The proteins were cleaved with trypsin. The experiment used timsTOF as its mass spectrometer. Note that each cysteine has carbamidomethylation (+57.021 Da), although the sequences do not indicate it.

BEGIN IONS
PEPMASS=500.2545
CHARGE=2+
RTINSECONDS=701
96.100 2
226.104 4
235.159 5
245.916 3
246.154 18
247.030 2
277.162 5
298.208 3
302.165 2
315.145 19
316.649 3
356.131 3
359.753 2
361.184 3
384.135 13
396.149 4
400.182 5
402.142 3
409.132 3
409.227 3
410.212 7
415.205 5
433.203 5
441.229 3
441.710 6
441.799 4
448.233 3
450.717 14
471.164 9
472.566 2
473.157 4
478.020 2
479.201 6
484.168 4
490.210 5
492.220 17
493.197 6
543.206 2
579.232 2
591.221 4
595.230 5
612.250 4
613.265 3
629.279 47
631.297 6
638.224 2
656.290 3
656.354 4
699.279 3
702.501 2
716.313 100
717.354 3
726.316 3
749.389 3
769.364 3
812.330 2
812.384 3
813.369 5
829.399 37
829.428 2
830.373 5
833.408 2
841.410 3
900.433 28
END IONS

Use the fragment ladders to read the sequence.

From precursor m/z 500.2545 and charge 2+, the neutral mass comes to 998.494 Da.

y ladder (C-terminus first), start = water + proton (19.018):
y2 246.154: +227.136 = possibly A + R, or L/I + N, or Q + V (order not shown)
y3 361.184: +115.030 = D
y4 492.220: +131.036 = M
y5 629.279: +137.059 = H
y6 716.313: +87.034 = S
y7 829.399: +113.086 = L/I
y8 900.433: +71.034 = A
Gap between the last y ion and the whole peptide (MH+): 99.07 = V

Together the steps give VALSHMD(227.136 Da), with each open stretch written as its mass. L = Leu or Ile.

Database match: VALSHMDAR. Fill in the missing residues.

The gap of 227.136 is AR, calculated 227.138.
Whole peptide: calculated 998.497 Da, measured 998.494.

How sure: firm, 99%
Fragment ions: {"y2": 246.15, "y5(2+)": 315.15, "y3": 361.18, "HMD internal": 384.14, "y7(2+)": 415.21, "y8-18(2+)": 441.71, "y8(2+)": 450.72, "SHMD internal": 471.16, "y4": 492.22, "y5-17": 612.25, "y5": 629.28, "y6-17": 699.28, "y6": 716.31, "y7-17": 812.38, "y7": 829.40, "y8": 900.43}